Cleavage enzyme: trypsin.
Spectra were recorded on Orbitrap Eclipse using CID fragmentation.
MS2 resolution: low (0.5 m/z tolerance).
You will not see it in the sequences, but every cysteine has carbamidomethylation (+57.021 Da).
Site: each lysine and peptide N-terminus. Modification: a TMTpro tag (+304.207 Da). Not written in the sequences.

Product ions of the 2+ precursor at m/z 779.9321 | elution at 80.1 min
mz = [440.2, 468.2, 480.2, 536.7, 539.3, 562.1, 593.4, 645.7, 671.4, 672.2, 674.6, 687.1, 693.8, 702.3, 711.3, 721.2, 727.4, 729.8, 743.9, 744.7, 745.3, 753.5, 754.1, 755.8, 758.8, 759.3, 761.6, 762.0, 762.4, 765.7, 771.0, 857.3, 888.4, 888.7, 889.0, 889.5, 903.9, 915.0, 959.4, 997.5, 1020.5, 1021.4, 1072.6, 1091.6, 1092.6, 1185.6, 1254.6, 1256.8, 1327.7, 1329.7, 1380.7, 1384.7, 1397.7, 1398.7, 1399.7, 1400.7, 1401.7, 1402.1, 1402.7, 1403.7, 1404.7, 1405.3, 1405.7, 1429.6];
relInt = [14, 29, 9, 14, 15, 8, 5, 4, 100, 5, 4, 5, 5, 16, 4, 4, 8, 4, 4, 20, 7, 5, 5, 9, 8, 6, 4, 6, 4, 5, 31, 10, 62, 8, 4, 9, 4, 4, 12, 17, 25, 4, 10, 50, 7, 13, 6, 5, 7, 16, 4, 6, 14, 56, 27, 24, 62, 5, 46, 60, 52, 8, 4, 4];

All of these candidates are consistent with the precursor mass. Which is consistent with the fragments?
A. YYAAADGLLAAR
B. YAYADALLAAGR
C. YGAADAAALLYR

The answer is B, YAYADALLAAGR. For the b and y ions, the match counts are 6 for A, 14 for B and 3 for C.

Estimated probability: 0.99
Fragment matches: a1 = 440.2, b1 = 468.2, b2 = 539.3, y7 = 671.4, b3 = 702.3, a4 = 745.3, precursor-H2O^2+ = 771.0, y9 = 857.3, b5 = 888.4, b6 = 959.4, y10 = 1020.5, y10 isotope = 1021.4, b7 = 1072.6, y11 = 1091.6, y11 isotope = 1092.6, b8 = 1185.6, b9 = 1256.8, b10 = 1327.7, b11 = 1384.7